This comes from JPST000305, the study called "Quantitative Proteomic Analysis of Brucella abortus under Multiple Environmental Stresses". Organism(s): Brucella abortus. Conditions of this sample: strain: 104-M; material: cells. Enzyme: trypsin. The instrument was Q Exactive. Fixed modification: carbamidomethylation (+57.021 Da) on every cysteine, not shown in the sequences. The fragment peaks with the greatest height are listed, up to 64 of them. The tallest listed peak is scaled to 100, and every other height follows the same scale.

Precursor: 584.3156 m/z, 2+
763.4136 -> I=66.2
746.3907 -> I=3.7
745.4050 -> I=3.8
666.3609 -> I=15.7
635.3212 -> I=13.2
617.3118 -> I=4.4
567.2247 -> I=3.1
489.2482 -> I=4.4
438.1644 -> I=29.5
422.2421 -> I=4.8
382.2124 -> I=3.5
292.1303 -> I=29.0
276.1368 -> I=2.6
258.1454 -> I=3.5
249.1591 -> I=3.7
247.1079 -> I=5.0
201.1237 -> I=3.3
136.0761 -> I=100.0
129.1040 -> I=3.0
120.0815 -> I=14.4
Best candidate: AGYLPPFFQK
Confidence: highly likely, 90%
Mods: none | Molecular formula: C59H82N12O13 | Precursor mass error: +3.6 ppm | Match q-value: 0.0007 | Organism: Brucella abortus | Order not shown by the fragments: A1-Y3, P6-F7, F8-K10
Identified fragments:
y3 422.2421
y5 666.3609
y6 763.4136
y6 2+ 382.2124
b3 292.1303
b7 746.3907
y1-H2O 129.1040
y2-NH3 258.1454
int. FQ 276.1368
int. PPFF 489.2482
int. PPFFQ 617.3118
Imm-F 120.0815
Imm-Y 136.0761